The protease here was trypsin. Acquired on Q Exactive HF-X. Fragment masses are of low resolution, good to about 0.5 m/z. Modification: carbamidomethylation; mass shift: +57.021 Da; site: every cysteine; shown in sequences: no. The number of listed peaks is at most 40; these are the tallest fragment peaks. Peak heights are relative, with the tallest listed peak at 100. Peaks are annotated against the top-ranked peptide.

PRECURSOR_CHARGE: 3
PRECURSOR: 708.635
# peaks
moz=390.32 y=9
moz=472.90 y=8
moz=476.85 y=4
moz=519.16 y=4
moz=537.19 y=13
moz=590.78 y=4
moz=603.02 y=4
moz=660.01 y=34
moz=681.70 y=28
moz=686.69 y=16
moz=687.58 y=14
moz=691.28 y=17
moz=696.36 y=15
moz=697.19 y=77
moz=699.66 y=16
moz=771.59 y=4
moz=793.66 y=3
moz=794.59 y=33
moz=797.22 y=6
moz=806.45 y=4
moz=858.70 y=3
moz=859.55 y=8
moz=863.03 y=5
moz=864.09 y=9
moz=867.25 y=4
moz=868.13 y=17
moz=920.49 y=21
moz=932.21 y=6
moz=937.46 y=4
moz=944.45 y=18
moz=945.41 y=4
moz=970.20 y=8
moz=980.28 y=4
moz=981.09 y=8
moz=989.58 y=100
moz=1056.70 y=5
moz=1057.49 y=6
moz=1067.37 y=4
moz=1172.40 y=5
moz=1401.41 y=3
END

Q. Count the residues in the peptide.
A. 18 residues in total.

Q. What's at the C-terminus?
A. Q (glutamine).

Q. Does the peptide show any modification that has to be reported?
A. Yes. The peptide carries the following: oxidation on M9 and oxidation on M15.

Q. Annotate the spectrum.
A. y3 (390.32), b9^2+ (472.90), y7^2+ (476.85), y4-H2O (519.16), y4 (537.19), y9^2+ (590.78), y11^2+ (699.66), b14^2+ (794.59), b8 (797.22), b15^2+ (868.13), b16^2+ (932.21), b9 (944.45), b9 13C (945.41), b17^2+ (989.58), b10 (1057.49), y8 (1067.37), b11 (1172.40), b13 (1401.41)

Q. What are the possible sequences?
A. {"APVIDDDAM(ox)IDDNWM(ox)KDQ": "99%"}

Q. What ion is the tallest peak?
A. Peak m/z 989.58 -> b17^2+: the first 17 residues (APVIDDDAMIDDNWMKD), charge 2+.

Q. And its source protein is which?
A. DNA-directed RNA polymerase subunit beta' (rpoC2, B1XHW1, Picosynechococcus sp.), residues 1314 to 1331.

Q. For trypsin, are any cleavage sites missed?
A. The count is 1, after K16.